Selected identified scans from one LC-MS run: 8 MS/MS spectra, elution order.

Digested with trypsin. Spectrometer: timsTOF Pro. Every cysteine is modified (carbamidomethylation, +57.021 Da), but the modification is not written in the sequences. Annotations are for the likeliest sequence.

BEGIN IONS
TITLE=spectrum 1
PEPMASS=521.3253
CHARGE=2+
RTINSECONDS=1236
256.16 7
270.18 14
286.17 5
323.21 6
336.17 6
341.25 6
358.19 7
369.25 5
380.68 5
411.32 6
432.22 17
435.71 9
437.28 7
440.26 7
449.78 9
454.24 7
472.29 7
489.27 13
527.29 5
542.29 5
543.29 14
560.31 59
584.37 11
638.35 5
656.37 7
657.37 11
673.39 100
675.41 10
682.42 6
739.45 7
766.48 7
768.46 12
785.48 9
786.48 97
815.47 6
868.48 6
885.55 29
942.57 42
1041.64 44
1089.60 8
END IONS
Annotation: y4 489.27 | y5 560.31 | y6 673.39 | y7 786.48 | y8 885.55 | y9 942.57 | b3 256.16 | b4 369.25 | b7 682.42 | y5-NH3 543.29 | y6-NH3 656.37 | y7-H2O 768.46 | a4 341.25 | internal GVL 270.18
Best match: VGVLIAERGK
Posterior probability: 99%
Modifications: none | Error: +1.7 ppm | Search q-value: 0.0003 | Neutral mass: 1040.636 Da

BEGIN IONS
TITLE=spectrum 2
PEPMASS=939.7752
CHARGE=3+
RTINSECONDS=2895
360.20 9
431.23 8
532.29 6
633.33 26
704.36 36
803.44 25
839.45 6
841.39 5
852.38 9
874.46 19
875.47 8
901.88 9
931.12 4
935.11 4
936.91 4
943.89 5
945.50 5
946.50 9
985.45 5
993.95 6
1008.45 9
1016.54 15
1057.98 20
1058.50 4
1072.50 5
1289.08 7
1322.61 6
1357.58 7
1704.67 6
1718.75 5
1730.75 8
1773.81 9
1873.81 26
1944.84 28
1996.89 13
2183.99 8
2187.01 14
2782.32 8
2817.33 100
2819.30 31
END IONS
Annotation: y4 360.20 | y5 431.23 | y6 532.29 | y7 633.33 | y8 704.36 | y9 803.44 | y10 874.46 | y11 945.50 | y12 1016.54 | b17 1730.75 | b19++ 936.91 | y20-NH3 1718.75 | b21-H2O 1996.89 | precursor 2817.33
Best match: IKPAGNVCLEGDDSCGGAAAAVATTAGGAR
Posterior probability: 90%
Modifications: only the fixed ones | Error: -5.1 ppm | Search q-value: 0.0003 | Neutral mass: 2816.304 Da

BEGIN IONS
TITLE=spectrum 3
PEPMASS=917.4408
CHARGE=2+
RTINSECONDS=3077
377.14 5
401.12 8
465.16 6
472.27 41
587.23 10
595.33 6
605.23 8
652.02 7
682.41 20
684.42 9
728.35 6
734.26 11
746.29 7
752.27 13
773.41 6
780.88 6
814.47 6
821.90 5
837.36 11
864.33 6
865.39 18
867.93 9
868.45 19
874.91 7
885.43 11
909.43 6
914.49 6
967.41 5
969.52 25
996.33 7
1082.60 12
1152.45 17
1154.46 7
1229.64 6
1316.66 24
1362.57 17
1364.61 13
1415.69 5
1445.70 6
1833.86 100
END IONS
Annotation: y4 472.27 | y6 682.41 | y9 969.52 | y10 1082.60 | y11 1229.64 | y12 1316.66 | y13 1445.70 | y14++ 780.88 | b6 605.23 | b7 752.27 | b11 1152.45 | b13 1362.57 | y15-NH3++ 821.90 | y16-NH3++ 865.39 | b6-H2O 587.23 | b7-H2O 734.26 | precursor-CH4SO++ 885.43 | precursor 1833.86
Best match: SSVDESM[Oxidation]LTGEPIPVEK
Posterior probability: 99%
Modifications: oxidation on M7 | Error: -2.4 ppm | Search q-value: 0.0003 | Neutral mass: 1832.867 Da

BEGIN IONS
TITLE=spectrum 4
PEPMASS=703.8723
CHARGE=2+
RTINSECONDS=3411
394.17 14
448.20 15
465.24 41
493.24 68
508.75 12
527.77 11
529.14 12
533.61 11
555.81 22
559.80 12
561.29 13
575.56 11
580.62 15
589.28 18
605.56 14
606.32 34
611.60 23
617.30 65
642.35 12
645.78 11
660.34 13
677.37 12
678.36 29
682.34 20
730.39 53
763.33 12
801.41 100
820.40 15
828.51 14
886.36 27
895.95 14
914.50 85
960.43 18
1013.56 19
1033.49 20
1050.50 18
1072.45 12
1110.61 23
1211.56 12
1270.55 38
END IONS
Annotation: y7 617.30 | y8 730.39 | y9 801.41 | y10 914.50 | y11 1013.56 | y12 1110.61 | y12++ 555.81 | b4 394.17 | b5 493.24 | b6 606.32 | b7 677.37 | b7-NH3 660.34 | a5 465.24
Best match: [Gln->pyro-Glu]-QGQPVLAIGSPGGSR
Posterior probability: 90%
Modifications: cyclisation to pyroglutamate on the N-terminus | Error: -0.9 ppm | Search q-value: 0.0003 | Neutral mass: 1405.730 Da

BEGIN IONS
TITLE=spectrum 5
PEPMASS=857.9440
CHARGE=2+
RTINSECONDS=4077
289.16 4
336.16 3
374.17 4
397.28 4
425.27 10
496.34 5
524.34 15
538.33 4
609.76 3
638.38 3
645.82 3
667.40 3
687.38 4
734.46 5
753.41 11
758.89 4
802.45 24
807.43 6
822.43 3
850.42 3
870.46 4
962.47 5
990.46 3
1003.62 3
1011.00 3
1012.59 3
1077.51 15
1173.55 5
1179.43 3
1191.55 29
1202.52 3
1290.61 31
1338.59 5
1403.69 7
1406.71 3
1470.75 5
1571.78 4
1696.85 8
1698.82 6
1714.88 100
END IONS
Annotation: y2 289.16 | y7 802.45 | y8 962.47 | y9 1077.51 | y10 1191.55 | y11 1290.61 | y11++ 645.82 | y12 1403.69 | y13++ 758.89 | y14++ 807.43 | b4 425.27 | b5 524.34 | b6 638.38 | b7 753.41 | y10-H2O 1173.55 | a4 397.28 | a5 496.34 | precursor 1714.88
Best match: TPIIVNDCPGFLVNR
Posterior probability: 99%
Modifications: only the fixed ones | Error: -8.0 ppm | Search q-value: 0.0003 | Neutral mass: 1713.873 Da

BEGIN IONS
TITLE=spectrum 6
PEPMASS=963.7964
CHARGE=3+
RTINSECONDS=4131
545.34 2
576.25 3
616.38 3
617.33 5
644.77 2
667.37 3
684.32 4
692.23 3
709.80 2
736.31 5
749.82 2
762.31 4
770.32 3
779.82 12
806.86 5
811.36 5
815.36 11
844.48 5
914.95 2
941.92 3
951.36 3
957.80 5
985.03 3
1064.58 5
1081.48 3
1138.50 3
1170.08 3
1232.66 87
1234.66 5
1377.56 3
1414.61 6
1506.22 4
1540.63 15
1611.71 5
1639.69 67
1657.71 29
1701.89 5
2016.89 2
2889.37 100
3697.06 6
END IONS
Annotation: y5 545.34 | y6 616.38 | y8 844.48 | y10 1064.58 | y12 1232.66 | y17 1701.89 | b11 1414.61 | b12++ 736.31 | b13++ 779.82 | b14 1657.71 | b17++ 941.92 | b13-H2O 1540.63 | b14-H2O 1639.69 | precursor-H2O+++ 957.80 | precursor 2889.37
Best match: YTTWNEQHQPEGSVPAGYDIATGVRL
Posterior probability: 90%
Modifications: none | Error: -1.9 ppm | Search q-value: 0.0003 | Neutral mass: 2888.367 Da

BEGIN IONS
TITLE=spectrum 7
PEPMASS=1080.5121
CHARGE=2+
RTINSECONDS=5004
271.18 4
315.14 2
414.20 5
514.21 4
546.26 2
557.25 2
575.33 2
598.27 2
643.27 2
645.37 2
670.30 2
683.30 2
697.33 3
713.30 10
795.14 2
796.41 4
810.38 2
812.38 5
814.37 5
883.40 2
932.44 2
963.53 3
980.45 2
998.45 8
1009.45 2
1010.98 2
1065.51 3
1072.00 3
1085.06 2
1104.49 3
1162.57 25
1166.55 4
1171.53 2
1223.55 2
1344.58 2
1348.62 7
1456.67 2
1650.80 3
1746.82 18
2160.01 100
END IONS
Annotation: y9 1065.51 | y10 1162.57 | y11 1348.62 | y15 1746.82 | y18++ 1009.45 | b5 414.20 | b8 713.30 | b9 812.38 | b10 998.45 | b12 1223.55 | b10-H2O 980.45 | precursor-NH3++ 1072.00 | precursor 2160.01
Best match: AAGVDPSDVWPQSFNLDDVK
Posterior probability: 90%
Modifications: none | Error: -3.5 ppm | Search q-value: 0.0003 | Neutral mass: 2159.010 Da

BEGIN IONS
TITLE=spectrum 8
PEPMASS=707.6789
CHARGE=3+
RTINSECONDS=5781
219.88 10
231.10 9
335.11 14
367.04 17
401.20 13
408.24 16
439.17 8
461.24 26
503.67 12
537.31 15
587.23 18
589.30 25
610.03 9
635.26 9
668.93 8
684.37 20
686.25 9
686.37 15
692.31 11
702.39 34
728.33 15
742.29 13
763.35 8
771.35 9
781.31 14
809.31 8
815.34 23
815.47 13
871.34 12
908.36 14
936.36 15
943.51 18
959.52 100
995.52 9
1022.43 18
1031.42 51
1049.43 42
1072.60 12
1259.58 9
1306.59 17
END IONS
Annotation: y5 589.30 | y6 702.39 | y7 815.47 | y7++ 408.24 | y9 959.52 | y10 1072.60 | b8 815.34 | b10 1049.43 | b10-H2O 1031.42
Best match: AAEEGELDYALGSLIQWGAK
Posterior probability: 90%
Modifications: none | Error: -13.1 ppm | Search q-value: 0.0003 | Neutral mass: 2120.015 Da